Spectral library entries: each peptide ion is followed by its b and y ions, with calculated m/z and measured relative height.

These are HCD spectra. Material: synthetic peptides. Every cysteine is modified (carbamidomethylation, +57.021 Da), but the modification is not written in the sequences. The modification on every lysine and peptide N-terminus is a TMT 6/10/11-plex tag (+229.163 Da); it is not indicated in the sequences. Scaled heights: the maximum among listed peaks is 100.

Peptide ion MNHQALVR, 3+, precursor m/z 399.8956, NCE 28
175.119,22 <y(1)>
194.139,2 <y(3)(2+)>
274.187,11 <y(2)>
293.687,2 <y(5)(2+)>
306.660,31 <b(3)(2+)>
361.211,11 <b(1)>
362.217,8 <y(6)(2+)>
370.689,41 <b(4)(2+)>
387.271,30 <y(3)>
406.208,17 <b(5)(2+)>
419.238,2 <y(7)(2+)>
458.309,100 <y(4)>
462.750,4 <b(6)(2+)>
475.254,77 <b(2)>
586.367,48 <y(5)>
612.313,36 <b(3)>

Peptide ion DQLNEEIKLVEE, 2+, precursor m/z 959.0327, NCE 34
345.197,50 <b(1)>
473.256,35 <b(2)>
586.340,22 <b(3)>
700.383,16 <b(4)>
714.909,100 <b(8)(2+)>
771.451,83 <b(9)(2+)>
820.985,74 <b(10)(2+)>
829.425,17 <b(5)>
846.513,21 <y(5)>
885.506,55 <b(11)(2+)>
958.468,41 <b(6)>
1071.552,16 <b(7)>
1088.640,11 <y(7)>
1217.683,5 <y(8)>
1331.726,9 <y(9)>
1428.810,1 <b(8)>
1444.810,5 <y(10)>
1572.868,4 <y(11)>

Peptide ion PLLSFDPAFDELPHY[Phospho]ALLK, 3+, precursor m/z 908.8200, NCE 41
376.276,46 <y(1)>
440.307,32 <b(2)>
489.360,33 <y(2)>
527.288,14 <y(6)(2+)>
553.391,32 <b(3)>
575.815,12 <y(7)(2+)>
602.444,17 <y(3)>
640.423,27 <b(4)>
673.481,36 <y(4)>
787.492,9 <b(5)>
902.518,100 <b(6)>
916.511,28 <y(5)>
1053.570,9 <y(6)>
1070.608,20 <b(8)>
1332.704,11 <b(10)>

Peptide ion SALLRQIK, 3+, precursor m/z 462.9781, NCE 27
317.202,7 <b(1)>
376.276,100 <y(1)>
385.758,100 <b(5)(2+)>
388.239,16 <b(2)>
449.787,21 <b(6)(2+)>
489.360,43 <y(2)>
501.323,62 <b(3)>
506.329,33 <b(7)(2+)>
535.866,14 <y(7)(2+)>
614.407,26 <b(4)>
617.418,100 <y(3)>

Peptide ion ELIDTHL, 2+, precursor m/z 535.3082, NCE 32
269.161,21 <y(2)>
359.213,6 <b(1)>
370.208,20 <y(3)>
469.761,18 <b(6)(2+)>
472.297,11 <b(2)>
485.235,2 <y(4)>
585.381,9 <b(3)>
700.408,100 <b(4)>
801.456,75 <b(5)>
938.514,2 <b(6)>

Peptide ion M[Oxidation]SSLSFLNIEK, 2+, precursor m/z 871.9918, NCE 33
376.276,100 <y(1)>
377.206,31 <b(1)>
464.238,9 <b(2)>
505.318,54 <y(2)>
551.270,14 <b(3)>
618.402,22 <y(3)>
664.354,14 <b(4)>
732.445,38 <y(4)>
751.386,11 <b(5)>
845.529,27 <y(5)>
898.454,9 <b(6)>
992.598,15 <y(6)>
1011.538,7 <b(7)>
1079.630,22 <y(7)>
1125.581,6 <b(8)>
1192.714,8 <y(8)>
1238.665,4 <b(9)>
1279.746,11 <y(9)>
1366.778,12 <y(10)>

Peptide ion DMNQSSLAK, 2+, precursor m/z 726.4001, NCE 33
345.197,99 <b(1)>
376.276,90 <y(1)>
447.313,62 <y(2)>
476.238,100 <b(2)>
560.397,32 <y(3)>
590.281,42 <b(3)>
647.429,46 <y(4)>
718.339,51 <b(4)>
734.461,79 <y(5)>
805.371,41 <b(5)>
862.520,35 <y(6)>
892.403,38 <b(6)>
976.562,52 <y(7)>
1005.487,63 <b(7)>
1076.524,55 <b(8)>
1107.603,43 <y(8)>

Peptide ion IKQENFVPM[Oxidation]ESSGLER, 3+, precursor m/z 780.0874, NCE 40
175.119,32 <y(1)>
304.162,3 <y(2)>
343.254,11 <b(1)>
350.760,6 <b(2)(2+)>
414.789,9 <b(3)(2+)>
417.246,2 <y(3)>
474.267,7 <y(4)>
479.310,33 <b(4)(2+)>
511.235,2 <y(9)(2+)>
536.332,100 <b(5)(2+)>
561.299,8 <y(5)>
609.866,45 <b(6)(2+)>
648.331,22 <y(6)>
659.400,17 <b(7)(2+)>
700.512,5 <b(2)>
777.374,15 <y(7)>
828.571,3 <b(3)>
924.409,2 <y(8)>
1021.462,5 <y(9)>
1071.656,15 <b(5)>
1218.725,8 <b(6)>
1317.793,3 <b(7)>

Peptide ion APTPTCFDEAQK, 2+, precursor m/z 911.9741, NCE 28
301.207,100 <b(1)>
376.276,32 <y(1)>
398.260,4 <b(2)>
499.308,27 <b(3)>
504.334,11 <y(2)>
575.371,15 <y(3)>
662.824,24 <y(9)(2+)>
697.408,3 <b(5)>
704.414,21 <y(4)>
713.348,3 <y(10)(2+)>
761.874,28 <y(11)(2+)>
857.439,2 <b(6)>
966.509,4 <y(6)>
1119.534,9 <b(8)>
1126.540,3 <y(7)>
1248.577,3 <b(9)>
1319.614,2 <b(10)>
1324.641,10 <y(9)>
1447.672,2 <b(11)>
1522.741,10 <y(11)>

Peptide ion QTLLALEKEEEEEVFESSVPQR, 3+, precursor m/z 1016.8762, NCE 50
120.081,42 <imm. F>
175.119,60 <y(1)>
303.178,5 <y(2)>
358.229,100 <b(1)>
400.230,46 <y(3)>
459.276,93 <b(2)>
499.299,9 <y(4)>
572.361,65 <b(3)>
586.331,19 <y(5)>
673.363,24 <y(6)>
678.437,5 <b(8)(2+)>
685.445,55 <b(4)>
742.958,5 <b(9)(2+)>
756.482,43 <b(5)>
802.405,3 <y(7)>
807.479,3 <b(10)(2+)>
869.566,9 <b(6)>
872.001,4 <b(11)(2+)>
936.522,3 <b(12)(2+)>
949.474,6 <y(8)>
998.608,11 <b(7)>
1001.043,3 <b(13)(2+)>
1048.542,7 <y(9)>
1177.585,4 <y(10)>
1306.627,4 <y(11)>
1435.670,2 <y(12)>

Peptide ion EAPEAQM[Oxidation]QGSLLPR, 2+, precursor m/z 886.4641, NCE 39
175.119,11 <y(1)>
272.172,29 <y(2)>
359.213,100 <b(1)>
385.256,8 <y(3)>
430.250,64 <b(2)>
498.340,7 <y(4)>
527.303,4 <b(3)>
585.372,3 <y(5)>
642.393,8 <y(6)>
656.345,24 <b(4)>
727.382,16 <b(5)>
770.452,11 <y(7)>
855.441,20 <b(6)>
1002.476,1 <b(7)>
1116.583,1 <y(10)>
1342.678,1 <y(12)>